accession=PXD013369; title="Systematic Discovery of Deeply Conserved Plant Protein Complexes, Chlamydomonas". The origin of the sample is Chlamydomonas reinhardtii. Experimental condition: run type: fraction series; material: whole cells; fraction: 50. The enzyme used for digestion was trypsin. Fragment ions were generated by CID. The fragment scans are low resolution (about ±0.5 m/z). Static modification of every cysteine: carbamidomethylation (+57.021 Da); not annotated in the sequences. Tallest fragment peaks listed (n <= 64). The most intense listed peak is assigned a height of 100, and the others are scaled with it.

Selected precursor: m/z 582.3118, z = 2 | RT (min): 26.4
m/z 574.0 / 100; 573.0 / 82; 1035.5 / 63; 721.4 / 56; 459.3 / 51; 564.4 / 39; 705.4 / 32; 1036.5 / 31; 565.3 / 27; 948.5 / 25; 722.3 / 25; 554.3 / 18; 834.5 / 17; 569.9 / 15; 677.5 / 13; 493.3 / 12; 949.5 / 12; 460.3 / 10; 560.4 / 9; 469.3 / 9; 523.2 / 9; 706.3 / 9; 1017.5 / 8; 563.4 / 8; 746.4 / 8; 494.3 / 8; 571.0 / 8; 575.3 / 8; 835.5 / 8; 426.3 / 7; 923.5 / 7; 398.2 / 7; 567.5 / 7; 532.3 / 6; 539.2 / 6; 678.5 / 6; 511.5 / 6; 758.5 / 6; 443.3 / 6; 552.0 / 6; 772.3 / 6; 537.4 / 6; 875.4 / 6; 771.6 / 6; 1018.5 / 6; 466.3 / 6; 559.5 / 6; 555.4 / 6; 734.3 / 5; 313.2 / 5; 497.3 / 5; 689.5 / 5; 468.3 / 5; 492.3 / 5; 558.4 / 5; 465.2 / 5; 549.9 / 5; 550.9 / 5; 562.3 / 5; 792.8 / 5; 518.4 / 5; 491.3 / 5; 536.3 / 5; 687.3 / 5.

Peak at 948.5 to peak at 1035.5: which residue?
Gap 87.0: serine (S), residue mass 87.0.

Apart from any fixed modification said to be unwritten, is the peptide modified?
No, there is none to report.

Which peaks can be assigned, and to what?
b3-NH3: 313.2
b4-NH3: 426.3
b4: 443.3
y4: 459.3
y4 isotope: 460.3
prec-H2O++: 573.0
b6-H2O: 687.3
b6: 705.4
b6 isotope: 706.3
y6: 721.4
y6 isotope: 722.3
y7: 834.5
y7 isotope: 835.5
b8: 875.4
y8: 948.5
y8 isotope: 949.5
y9-H2O: 1017.5
y9: 1035.5
y9 isotope: 1036.5

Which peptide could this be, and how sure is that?
KSNLFDAVNR (99%)

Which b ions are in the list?
b4, b6 and b8.

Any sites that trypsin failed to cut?
1 left uncut: after K1.